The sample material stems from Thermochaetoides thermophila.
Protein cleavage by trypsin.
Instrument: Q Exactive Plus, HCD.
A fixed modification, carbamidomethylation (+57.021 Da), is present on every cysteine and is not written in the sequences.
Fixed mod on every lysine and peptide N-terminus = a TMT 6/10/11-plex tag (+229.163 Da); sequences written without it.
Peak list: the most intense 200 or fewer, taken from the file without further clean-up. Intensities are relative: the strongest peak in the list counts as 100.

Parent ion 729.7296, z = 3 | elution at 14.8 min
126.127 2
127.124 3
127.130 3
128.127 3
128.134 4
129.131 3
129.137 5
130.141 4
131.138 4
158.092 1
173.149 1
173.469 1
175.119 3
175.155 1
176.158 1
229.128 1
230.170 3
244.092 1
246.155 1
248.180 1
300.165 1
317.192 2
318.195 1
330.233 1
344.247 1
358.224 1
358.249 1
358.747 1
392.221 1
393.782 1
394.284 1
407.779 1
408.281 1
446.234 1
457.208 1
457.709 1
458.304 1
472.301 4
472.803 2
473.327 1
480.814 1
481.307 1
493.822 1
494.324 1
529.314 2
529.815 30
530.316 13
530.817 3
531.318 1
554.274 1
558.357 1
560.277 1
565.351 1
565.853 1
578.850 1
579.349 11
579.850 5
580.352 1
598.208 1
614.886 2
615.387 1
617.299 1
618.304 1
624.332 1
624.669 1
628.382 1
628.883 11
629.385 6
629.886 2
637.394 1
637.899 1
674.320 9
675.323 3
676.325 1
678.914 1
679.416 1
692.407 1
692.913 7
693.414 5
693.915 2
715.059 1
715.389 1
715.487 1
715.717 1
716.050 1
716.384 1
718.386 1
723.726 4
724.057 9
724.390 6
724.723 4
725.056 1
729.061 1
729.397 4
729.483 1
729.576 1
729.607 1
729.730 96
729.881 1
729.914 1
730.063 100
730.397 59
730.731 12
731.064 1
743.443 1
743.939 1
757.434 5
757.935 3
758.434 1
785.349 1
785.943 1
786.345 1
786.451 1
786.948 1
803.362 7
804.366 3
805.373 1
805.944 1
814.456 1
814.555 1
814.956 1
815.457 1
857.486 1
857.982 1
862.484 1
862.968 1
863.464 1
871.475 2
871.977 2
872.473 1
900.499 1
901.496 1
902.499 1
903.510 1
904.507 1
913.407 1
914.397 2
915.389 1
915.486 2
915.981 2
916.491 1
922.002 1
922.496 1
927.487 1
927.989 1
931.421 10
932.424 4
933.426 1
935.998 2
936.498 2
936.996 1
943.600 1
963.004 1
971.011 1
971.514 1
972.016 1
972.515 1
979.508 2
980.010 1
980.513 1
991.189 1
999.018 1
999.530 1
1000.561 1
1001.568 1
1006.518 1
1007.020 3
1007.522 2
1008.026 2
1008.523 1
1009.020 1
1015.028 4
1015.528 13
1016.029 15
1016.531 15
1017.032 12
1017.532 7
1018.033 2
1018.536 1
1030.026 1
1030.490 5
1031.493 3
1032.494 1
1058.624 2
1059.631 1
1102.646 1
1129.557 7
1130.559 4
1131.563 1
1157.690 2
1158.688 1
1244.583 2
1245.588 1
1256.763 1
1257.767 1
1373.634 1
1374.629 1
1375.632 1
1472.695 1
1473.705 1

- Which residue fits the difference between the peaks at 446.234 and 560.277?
  The observed gap, 114.043, agrees with the residue mass of asparagine (N), 114.043.

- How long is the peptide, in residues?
  16 residues long.

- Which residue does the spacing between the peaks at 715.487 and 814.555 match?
  Here the gap is 99.068, a match for valine (V) with its residue mass of 99.068.

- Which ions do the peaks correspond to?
  730.063 = precursor(3+) isotope | 729.730 = precursor(3+) | 730.397 = precursor(3+) 2nd isotope | 529.815 = b5(2+) | 530.316 = b5(2+) isotope | 730.731 = precursor(3+) 3rd isotope | 579.349 = b6(2+) | 628.883 = b7(2+) | 931.421 = y9 | 674.320 = y7 | 724.057 = precursor-17(3+) | 692.913 = b8(2+) | 803.362 = y8 | 1129.557 = y11 | 724.390 = precursor-17(3+) isotope | 629.385 = b7(2+) isotope | 1030.490 = y10 | 579.850 = b6(2+) isotope | 757.434 = b9(2+) | 693.414 = b8(2+) isotope | 129.137 = reporter | 1130.559 = y11 isotope | 932.424 = y9 isotope | 130.141 = reporter | 472.301 = b4(2+) | 723.726 = precursor-18(3+) | 724.723 = precursor-17(3+) 2nd isotope | 128.134 = reporter | 131.138 = reporter | 175.119 = y1 | 757.935 = b9(2+) isotope | 128.127 = reporter | 129.131 = reporter | 1031.493 = y10 isotope | 230.170 = intact tag | 804.366 = y8 isotope | 127.124 = reporter | 675.323 = y7 isotope | 127.130 = reporter | 530.817 = b5(2+) 2nd isotope | 317.192 = y3 | 936.498 = b13(2+) isotope | 935.998 = b13(2+) | 1058.624 = b5 | 914.397 = y9-17 | 126.127 = reporter | 915.486 = y15(2+) | 915.981 = y15(2+) isotope | 472.803 = b4(2+) isotope | 871.977 = b12(2+) isotope | 1244.583 = y12 | 1157.690 = b6 | 693.915 = b8(2+) 2nd isotope | 629.886 = b7(2+) 2nd isotope | 871.475 = b12(2+) | 814.456 = b11(2+) | 407.779 = b3(2+) | 358.249 = b2(2+) | 1256.763 = b7 | 725.056 = precursor-17(3+) 3rd isotope | 758.434 = b9(2+) 2nd isotope | 580.352 = b6(2+) 2nd isotope | 971.514 = b14(2+) | 617.299 = y6 | 1131.563 = y11 2nd isotope | 786.451 = b10(2+) isotope | 1373.634 = y13 | 358.224 = b1 | 972.016 = b14(2+) isotope | 933.426 = y9 2nd isotope | 1245.588 = y12 isotope | 936.996 = b13(2+) 2nd isotope | 785.943 = b10(2+) | 1374.629 = y13 isotope | 1472.695 = y14 | 913.407 = y9-18 | 1257.767 = b7 isotope | 1059.631 = b5 isotope | 1158.688 = b6 isotope | 814.956 = b11(2+) isotope | 330.233 = a1 | 872.473 = b12(2+) 2nd isotope | 916.491 = y15(2+) 2nd isotope | 1032.494 = y10 2nd isotope | 785.349 = y8-18 | 229.128 = y2-17 | 457.208 = y9-18(2+) | 158.092 = y1-17 | 246.155 = y2 | 408.281 = b3(2+) isotope | 927.487 = b13-17(2+) | 805.373 = y8 2nd isotope | 786.948 = b10(2+) 2nd isotope | 457.709 = y9-18(2+) isotope | 927.989 = b13-17(2+) isotope | 963.004 = b14-17(2+) | 972.515 = b14(2+) 2nd isotope | 244.092 = int. NE | 300.165 = y3-17 | 446.234 = y4 | 805.944 = b11-17(2+) | 815.457 = b11(2+) 2nd isotope | 1473.705 = y14 isotope | 618.304 = y6 isotope | 676.325 = y7 2nd isotope | 1375.632 = y13 2nd isotope | 358.747 = b2(2+) isotope | 560.277 = y5 | 814.555 = b3 | 531.318 = b5(2+) 3rd isotope | 943.600 = b4 | 862.968 = b12-17(2+) | 715.487 = b2 | 863.464 = b12-17(2+) isotope | 318.195 = y3 isotope

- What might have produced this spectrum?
  QKVEDVVQEGGNEAAR
Assignment confidence: almost certain

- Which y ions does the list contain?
  y1, y2, y3, y4, y5, y6, y7, y8, y9, y10, y11, y12, y13, y14 and y15.